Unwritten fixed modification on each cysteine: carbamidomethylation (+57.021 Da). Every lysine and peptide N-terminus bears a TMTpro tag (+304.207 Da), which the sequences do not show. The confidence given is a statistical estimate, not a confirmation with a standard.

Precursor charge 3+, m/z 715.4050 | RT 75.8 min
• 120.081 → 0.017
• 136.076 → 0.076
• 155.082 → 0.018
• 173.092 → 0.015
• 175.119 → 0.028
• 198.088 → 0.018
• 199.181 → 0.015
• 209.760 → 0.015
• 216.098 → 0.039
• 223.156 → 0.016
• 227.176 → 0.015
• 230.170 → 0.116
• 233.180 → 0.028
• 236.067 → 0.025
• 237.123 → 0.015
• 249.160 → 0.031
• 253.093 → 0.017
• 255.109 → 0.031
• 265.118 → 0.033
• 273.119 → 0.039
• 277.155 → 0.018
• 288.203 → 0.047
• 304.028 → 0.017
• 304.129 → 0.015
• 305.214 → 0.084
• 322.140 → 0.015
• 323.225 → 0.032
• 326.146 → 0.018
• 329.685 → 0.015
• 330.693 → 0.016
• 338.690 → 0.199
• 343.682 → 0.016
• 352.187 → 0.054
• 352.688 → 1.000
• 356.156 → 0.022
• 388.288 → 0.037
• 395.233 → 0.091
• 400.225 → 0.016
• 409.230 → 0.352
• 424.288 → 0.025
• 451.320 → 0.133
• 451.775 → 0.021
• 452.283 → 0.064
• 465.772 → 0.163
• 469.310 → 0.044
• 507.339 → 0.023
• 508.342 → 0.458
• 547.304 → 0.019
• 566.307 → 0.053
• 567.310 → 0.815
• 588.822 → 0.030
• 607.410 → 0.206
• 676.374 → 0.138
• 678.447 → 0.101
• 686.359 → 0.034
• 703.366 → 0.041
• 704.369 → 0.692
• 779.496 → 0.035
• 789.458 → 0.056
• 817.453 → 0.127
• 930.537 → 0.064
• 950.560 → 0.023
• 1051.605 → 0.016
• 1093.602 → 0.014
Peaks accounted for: 451.320: y1, 508.342: y2, 607.410: y3, 678.447: y4, 779.496: y5, 950.560: y7, 1051.605: y8, 789.458: y12^2, 452.283: b1, 567.310: b2, 704.369: b3, 352.688: b3^2, 817.453: b4, 409.230: b4^2, 930.537: b5, 465.772: b5^2, 1093.602: b6, 547.304: b6^2, 686.359: b3-H2O, 343.682: b3-H2O^2, 400.225: b4-H2O^2, 588.822: b7-H2O^2, 424.288: a1, 676.374: a3, 155.082: internal-TA-H2O, 173.092: internal-TA, 198.088: internal-NT-H2O, 199.181: internal-IL-CO, 216.098: internal-NT, 227.176: internal-IL, 237.123: internal-YT-CO, 249.160: internal-LY-CO, 253.093: internal-DH, 255.109: internal-TGN-H2O, 265.118: internal-YT, 273.119: internal-TGN, 277.155: internal-LY, 304.129: internal-YTG-H2O, 322.140: internal-YTG, 120.081: imm(F), 136.076: imm(Y), 305.214: whole tag
Suggested sequence: FDHILYTGNTAVGK (0.99)
Modifications: only the fixed ones
Molecular formula: C86[13C]14H156N20[15N]4O27
Calculated mass: 2143.1923 Da
Mass error: +0.4 ppm
Bonds covered: 12 of 13
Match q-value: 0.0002
Order not shown by the fragments: G8-N9

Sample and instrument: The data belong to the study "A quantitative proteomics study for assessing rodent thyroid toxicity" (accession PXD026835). The material is from Rattus norvegicus. Conditions of this sample: strain: Wistar (RjHan:WI), male; material: liver; fraction: 1. Digest: trypsin. For these measurements the instrument was Q Exactive HF and fragmentation was done by HCD.